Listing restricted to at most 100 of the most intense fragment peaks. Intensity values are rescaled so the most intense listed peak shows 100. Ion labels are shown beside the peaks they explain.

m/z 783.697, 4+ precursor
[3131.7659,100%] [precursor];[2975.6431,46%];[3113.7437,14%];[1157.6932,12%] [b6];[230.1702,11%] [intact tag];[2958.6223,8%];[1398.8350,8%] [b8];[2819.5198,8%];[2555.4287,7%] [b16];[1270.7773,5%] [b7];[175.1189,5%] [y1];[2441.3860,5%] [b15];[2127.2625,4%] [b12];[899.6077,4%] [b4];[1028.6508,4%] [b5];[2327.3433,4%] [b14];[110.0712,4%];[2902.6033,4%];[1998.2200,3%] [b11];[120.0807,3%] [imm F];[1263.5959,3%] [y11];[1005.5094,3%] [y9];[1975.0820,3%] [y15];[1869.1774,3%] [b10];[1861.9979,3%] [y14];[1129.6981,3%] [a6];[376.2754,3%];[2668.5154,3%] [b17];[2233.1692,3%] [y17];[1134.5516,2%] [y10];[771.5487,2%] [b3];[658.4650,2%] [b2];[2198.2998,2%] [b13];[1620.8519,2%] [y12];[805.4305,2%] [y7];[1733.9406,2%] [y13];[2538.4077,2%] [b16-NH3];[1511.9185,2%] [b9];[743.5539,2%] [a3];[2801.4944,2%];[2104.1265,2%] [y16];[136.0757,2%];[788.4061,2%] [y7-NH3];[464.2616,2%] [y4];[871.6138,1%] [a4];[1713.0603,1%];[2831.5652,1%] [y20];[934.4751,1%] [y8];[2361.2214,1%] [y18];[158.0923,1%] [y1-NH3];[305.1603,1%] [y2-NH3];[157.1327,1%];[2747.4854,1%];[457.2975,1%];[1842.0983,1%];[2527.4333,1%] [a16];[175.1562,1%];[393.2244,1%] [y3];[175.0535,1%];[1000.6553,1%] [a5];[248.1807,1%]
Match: [+229.1629]-AK[+229.1629]LQEEIQLK[+229.1629]EEAENNLAAFR
Reliability: almost certain
Modified residues: a TMT 6/10/11-plex tag on the N-terminus, a TMT 6/10/11-plex tag on K2 and a TMT 6/10/11-plex tag on K10 | Molecular formula: C130[13C]12H234N33[15N]3O42 | Monoisotopic mass: 3130.7595 Da | Organism: Homo sapiens | Measured neutral mass: 3130.759 Da | Order not shown by the fragments: A19-F20

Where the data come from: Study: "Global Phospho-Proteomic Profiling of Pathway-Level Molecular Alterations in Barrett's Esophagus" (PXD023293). The sample analysed here came from Homo sapiens. Sample details: material: esophageal biopsy; multiplexed: Barrett's esophagus, paired adjacent normal and non-Barrett's control biopsies. Digestion enzyme: trypsin. MS used: Q Exactive HF-X. The peak lists were processed by MaxQuant, which moves fragments of known charge to their 1+ m/z.